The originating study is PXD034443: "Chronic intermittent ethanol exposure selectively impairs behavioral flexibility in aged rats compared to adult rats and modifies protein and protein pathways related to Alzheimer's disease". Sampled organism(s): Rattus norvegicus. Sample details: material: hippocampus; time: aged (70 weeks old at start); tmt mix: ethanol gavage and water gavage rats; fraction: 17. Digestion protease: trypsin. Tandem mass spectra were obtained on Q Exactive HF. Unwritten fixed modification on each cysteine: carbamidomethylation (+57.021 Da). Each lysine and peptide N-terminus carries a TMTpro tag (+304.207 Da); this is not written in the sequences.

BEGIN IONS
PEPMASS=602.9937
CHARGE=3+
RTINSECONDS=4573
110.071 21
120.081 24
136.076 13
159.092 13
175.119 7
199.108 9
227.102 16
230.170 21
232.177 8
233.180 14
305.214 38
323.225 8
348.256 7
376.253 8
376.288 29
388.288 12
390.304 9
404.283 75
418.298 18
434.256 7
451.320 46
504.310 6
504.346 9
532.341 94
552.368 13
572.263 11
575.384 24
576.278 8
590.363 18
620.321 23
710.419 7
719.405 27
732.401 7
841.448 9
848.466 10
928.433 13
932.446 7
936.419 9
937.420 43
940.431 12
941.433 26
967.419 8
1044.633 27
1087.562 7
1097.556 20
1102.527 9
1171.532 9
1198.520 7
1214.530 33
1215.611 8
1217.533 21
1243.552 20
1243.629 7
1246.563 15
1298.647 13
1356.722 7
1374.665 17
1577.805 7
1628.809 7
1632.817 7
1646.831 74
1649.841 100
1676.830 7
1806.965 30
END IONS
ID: VWEQIDQMK and a sodium ion in place of a proton (+21.982 Da), position not fixed by the fragments - probable
Fragment assignments: imm(W) at 159.092 | cleaved tag at 305.214 | a1 at 376.288 | b1 at 404.283 | y1 at 451.320 | b2 at 590.363 | y3 at 710.419 | b3 at 719.405 | b6 at 1097.556 | parent at 1806.965